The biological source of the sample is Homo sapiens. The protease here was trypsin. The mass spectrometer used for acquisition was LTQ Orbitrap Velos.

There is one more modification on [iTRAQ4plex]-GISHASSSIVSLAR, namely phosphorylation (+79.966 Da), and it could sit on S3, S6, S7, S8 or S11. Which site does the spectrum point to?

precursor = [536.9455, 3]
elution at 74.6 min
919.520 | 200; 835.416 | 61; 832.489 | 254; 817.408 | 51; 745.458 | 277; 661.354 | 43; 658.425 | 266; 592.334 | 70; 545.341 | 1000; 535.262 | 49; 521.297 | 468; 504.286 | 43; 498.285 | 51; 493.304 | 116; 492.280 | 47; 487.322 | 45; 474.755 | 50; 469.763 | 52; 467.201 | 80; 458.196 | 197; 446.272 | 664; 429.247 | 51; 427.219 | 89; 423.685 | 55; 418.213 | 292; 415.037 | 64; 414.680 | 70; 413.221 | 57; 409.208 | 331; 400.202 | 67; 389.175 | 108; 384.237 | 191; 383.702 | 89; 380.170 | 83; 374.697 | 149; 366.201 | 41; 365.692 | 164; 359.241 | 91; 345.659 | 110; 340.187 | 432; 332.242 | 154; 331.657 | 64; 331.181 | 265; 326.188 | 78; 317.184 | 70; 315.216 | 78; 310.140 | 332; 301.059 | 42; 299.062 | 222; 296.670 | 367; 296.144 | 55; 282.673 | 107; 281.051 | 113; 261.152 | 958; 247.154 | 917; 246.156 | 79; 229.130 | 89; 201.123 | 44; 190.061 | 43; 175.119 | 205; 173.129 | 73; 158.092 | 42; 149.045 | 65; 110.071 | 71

S3 is the site: [iTRAQ4plex]-GIS[Phospho]HASSSIVSLAR. Modification at S3 explains b4^2 at 310.140, b5^2 at 345.659 and y9 at 919.520; modification at S6 does not. Placement on S3 fits b4^2 at 310.140, y8 at 832.489 and y9 at 919.520; placement on S7 does not. b4^2 at 310.140, y7 at 745.458 and y8 at 832.489 will fit S3 but will not fit S8.

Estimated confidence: 99%
Fragment assignments: imm. H 110.071, y1-17 158.092, int(SI-28) 173.129, y1 175.119, int(SI) 201.123, y2-17 229.130, y2 246.156, b4-98^2 261.152, b5-98^2 296.670, b4^2 310.140, b2 315.216, b6-98^2 340.187, b5^2 345.659, y3 359.241, b6-18^2 380.170, b7-98^2 383.702, b3-98 384.237, b6^2 389.175, b7-18^2 423.685, b8-98^2 427.219, y4-17 429.247, y4 446.272, b8-18^2 467.201, precursor-98^3 504.286, b4-98 521.297, y5 545.341, b5-98 592.334, y6 658.425, y7 745.458, y8 832.489, y9 919.520